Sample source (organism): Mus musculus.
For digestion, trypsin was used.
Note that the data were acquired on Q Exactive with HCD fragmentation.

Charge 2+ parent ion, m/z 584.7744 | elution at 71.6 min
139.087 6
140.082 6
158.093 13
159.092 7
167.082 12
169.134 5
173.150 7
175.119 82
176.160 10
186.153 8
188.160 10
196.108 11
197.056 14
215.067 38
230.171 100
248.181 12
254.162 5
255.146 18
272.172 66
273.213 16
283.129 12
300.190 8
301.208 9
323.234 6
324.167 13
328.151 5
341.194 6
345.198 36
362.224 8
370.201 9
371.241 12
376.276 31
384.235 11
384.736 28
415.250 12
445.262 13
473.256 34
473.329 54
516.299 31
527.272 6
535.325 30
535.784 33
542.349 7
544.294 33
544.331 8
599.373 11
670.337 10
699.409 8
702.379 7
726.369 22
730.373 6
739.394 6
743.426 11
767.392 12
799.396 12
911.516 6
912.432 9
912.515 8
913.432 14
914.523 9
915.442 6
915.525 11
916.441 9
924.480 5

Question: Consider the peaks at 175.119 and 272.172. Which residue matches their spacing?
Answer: That is a gap of 97.053, so it matches proline (P) (residue mass 97.053).

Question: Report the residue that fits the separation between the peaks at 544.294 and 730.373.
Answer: The match is tryptophan (W): gap 186.079, residue mass 186.079.

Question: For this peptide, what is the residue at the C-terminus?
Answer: Arginine, i.e. R.

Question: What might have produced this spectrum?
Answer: (tmt)-DQAWS(ph)PR
Assignment confidence: 99%

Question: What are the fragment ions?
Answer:
175.119: y1+
272.172: y2+
345.198: b1+
473.256: b2+
544.294: b3+
730.373: b4+
158.093: y1-NH3+
254.162: y2-H2O+
255.146: y2-NH3+
341.194: y3-H3PO4+
726.369: y6-H3PO4+
527.272: b3-NH3+
799.396: b5-H3PO4+
445.262: a2+
516.299: a3+
702.379: a4+
535.784: prec-H3PO4++
159.092: immonium W
230.171: intact tag

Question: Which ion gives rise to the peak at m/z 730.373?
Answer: m/z 730.373 is identified as b4+, representing the first 4 residues (DQAW), charge 1+.